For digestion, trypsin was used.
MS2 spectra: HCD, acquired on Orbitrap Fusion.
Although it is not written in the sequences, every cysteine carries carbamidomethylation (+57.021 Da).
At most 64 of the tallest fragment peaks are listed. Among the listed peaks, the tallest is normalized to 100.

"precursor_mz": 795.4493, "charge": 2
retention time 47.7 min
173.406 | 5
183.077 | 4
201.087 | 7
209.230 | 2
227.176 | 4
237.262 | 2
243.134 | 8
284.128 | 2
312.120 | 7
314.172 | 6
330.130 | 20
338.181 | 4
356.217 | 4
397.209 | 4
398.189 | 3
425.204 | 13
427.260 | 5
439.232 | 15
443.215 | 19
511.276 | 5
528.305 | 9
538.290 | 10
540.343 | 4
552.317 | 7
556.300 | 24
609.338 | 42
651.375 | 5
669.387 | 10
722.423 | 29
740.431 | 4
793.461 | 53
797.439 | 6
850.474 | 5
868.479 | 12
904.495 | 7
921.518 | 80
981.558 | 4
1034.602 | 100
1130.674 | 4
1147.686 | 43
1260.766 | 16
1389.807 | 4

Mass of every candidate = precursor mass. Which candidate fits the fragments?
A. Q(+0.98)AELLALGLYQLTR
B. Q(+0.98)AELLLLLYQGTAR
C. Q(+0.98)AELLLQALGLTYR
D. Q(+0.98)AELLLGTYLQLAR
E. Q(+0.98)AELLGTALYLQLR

Candidate C, Q(+0.98)AELLLQALGLTYR. Ion types: b and y; matched: 12 for A, 10 for B, 19 for C, 10 for D and 8 for E.

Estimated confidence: very strong, 99%
Assignments: {"338.181": "y2", "439.232": "y3", "552.317": "y4", "609.338": "y5", "722.423": "y6", "793.461": "y7", "921.518": "y8", "1034.602": "y9", "1147.686": "y10", "1260.766": "y11", "1389.807": "y12", "201.087": "b2", "330.130": "b3", "443.215": "b4", "556.300": "b5", "669.387": "b6", "797.439": "b7", "868.479": "b8", "981.558": "b9", "904.495": "y8-NH3", "1130.674": "y10-NH3", "183.077": "b2-H2O", "312.120": "b3-H2O", "425.204": "b4-H2O", "538.290": "b5-H2O", "651.375": "b6-H2O", "850.474": "b8-H2O", "528.305": "a5", "227.176": "int LL", "243.134": "int EL", "314.172": "int AEL", "356.217": "int ELL"}